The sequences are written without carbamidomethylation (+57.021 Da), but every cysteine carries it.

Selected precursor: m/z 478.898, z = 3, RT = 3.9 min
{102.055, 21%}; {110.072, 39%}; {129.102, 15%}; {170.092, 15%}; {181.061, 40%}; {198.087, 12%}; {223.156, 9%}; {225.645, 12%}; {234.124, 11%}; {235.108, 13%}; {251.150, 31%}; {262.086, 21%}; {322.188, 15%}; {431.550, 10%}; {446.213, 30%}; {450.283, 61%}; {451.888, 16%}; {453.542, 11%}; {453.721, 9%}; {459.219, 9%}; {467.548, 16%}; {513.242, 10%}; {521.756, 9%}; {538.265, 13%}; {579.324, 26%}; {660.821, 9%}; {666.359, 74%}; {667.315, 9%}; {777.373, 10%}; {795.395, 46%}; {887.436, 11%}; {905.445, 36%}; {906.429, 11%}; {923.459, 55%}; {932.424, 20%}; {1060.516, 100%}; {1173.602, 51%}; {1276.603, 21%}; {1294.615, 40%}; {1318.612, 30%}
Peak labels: 450.28 = y3 +FRK, 225.65 = y3^2+, 579.32 = y4 +E, 666.36 = y5 +S, 795.40 = y6 +E, 923.46 = y7 +Q, 1060.52 = y8 +H, 1173.60 = y9 +L, 660.82 = y10^2+ +M(ox), 262.09 = b2 +NM(ox), 129.10 = y1-H2O, 905.45 = y7-H2O, 906.43 = y7-NH3, 453.72 = y7-NH3^2+, 521.76 = y8-H2O^2+, 198.09 = b2-CH4SO, 223.16 = int LH-CO, 251.15 = int LH, 102.06 = Imm-E, 110.07 = Imm-H
Assignment: NM(ox)LHQESEFRK
Confidence: secure
PTMs: oxidation on M2 | Formula: C60H95N19O20S | Monoisotopic mass: 1433.6721 Da | Intensity explained: 65% | Bonds covered: 8 of 10 | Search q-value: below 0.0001 | Protein match: Actin cytoskeleton-regulatory complex protein PAN1 (SMACR_05347, A0A8S8ZSI4) | Protein positions: 589-599 | Species: Sordaria macrospora | Order not fixed by the main ion series: F9-K11

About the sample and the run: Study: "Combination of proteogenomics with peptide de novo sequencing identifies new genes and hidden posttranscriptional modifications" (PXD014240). The sample under study is from Sordaria macrospora. Sample conditions: strain: R19027 (wild type); genotype: wild type; genome: PRJNA391581; material: mycelium; time: 7 days; medium: BMM liquid medium; method: trypsin digestion, pH 8. The digestion used trypsin.